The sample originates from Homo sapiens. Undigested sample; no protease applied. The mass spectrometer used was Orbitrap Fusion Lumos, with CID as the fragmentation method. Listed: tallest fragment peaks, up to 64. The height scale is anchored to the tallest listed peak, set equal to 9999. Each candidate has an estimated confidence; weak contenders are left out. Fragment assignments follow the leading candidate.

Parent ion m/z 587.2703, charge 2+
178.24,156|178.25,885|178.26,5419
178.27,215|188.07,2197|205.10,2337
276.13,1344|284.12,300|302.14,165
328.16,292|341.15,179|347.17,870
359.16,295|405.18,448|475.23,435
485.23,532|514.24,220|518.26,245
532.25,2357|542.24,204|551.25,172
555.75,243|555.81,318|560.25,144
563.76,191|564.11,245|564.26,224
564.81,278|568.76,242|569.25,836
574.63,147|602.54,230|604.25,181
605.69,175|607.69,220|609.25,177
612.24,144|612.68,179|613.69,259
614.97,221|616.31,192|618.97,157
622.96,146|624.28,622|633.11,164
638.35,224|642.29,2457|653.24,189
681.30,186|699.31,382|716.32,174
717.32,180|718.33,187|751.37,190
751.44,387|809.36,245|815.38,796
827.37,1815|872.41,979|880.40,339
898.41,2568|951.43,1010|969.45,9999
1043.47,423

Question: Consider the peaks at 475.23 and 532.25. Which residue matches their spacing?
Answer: A difference of 57.02 is observed; it matches glycine (G), residue mass 57.02.

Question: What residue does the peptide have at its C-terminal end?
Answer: Tryptophan [W].

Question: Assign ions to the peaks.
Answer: y1 (205.10); y2 (276.13); b3-H2O (284.12); b3 (302.14); internal GQAA (328.16); b4-H2O (341.15); y3 (347.17); b4 (359.16); y4 (475.23); y5 (532.25); b6-H2O (624.28); b6 (642.29); b7-H2O (681.30); b7 (699.31); y6 (718.33); b8-H2O (809.36); y7 (815.38); b8 (827.37); y8 (872.41); b9-H2O (880.40); b9 (898.41); b10-H2O (951.43); b10 (969.45)

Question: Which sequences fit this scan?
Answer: ETAGPWGQAAW (99%)

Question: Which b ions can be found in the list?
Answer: b3, b4, b6, b7, b8, b9 and b10.

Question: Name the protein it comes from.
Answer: Uncharacterized protein C15orf39 (C15orf39, Q6ZRI6), residues 795 to 805.